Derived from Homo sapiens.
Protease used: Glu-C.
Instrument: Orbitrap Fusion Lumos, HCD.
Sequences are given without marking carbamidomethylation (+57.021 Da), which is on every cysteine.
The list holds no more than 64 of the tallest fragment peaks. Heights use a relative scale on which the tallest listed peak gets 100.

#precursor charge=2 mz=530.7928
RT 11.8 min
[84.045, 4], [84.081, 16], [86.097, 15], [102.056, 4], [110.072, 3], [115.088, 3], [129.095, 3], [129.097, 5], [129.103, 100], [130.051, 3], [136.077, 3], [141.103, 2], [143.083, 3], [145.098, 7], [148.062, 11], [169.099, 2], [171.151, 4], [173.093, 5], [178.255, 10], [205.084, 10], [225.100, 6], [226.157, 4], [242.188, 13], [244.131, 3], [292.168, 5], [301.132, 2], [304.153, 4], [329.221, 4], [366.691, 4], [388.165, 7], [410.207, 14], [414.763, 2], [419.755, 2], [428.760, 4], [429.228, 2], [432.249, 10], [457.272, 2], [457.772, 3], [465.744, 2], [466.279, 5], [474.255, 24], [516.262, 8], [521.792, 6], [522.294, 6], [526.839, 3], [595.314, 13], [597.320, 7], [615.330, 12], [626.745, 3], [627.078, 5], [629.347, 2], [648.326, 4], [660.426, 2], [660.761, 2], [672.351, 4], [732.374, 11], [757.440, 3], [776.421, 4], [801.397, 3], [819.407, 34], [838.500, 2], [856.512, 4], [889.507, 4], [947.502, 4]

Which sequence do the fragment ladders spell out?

From precursor m/z 530.7928 and charge 2+, the neutral mass comes to 1059.571 Da.

The y ladder begins at 19.018 (water plus a proton) and is read from the C-terminus:
y1 148.062: +129.044 = E
y2 205.084: +57.022 = G
y3 304.153: +99.069 = V
y4 432.249: +128.096 = K
y5 595.314: +163.065 = Y
y6 732.374: +137.060 = H
y7 819.407: +87.033 = S
y8 947.502: +128.095 = K
Going from the last y ion to the whole peptide (MH+): 113.08 = L/I

Take a proton (1.007) as the start and read the b series from the N-terminus:
b2 242.188: +241.181 = a gap that could be K + L/I
b3 329.221: +87.033 = S
b4 466.279: +137.058 = H
b5 629.347: +163.068 = Y
b6 757.440: +128.093 = K
b7 856.512: +99.072 = V
Whole peptide (MH+, less water) minus the last b ion: 186.06 = a gap that could be A + D, or E + G

IKSHYKVGE, calculated mass 1059.571 Da, is the peptide that was matched. The masses do not tell L from I, so that choice is not read from the ladders.

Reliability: firm
Peak labels: 148.062 is y1, 205.084 is y2, 304.153 is y3, 432.249 is y4, 595.314 is y5, 732.374 is y6, 366.691 is y6++, 819.407 is y7, 410.207 is y7++, 947.502 is y8, 474.255 is y8++, 242.188 is b2, 329.221 is b3, 466.279 is b4, 629.347 is b5, 757.440 is b6, 856.512 is b7, 428.760 is b7++, 457.272 is b8++, 130.051 is y1-H2O, 801.397 is y7-H2O, 465.744 is y8-NH3++, 838.500 is b7-H2O, 419.755 is b7-H2O++, 521.792 is parent-H2O++, 225.100 is int SH, 292.168 is int YK, 301.132 is int HY, 388.165 is int SHY, 429.228 is int HYK, 516.262 is int KSHY, 84.045 is immonium E-H2O, 84.081 is immonium K-NH3, 86.097 is immonium L/I, 102.056 is immonium E, 110.072 is immonium H, 136.077 is immonium Y, 522.294 is parent-H2O++ M+1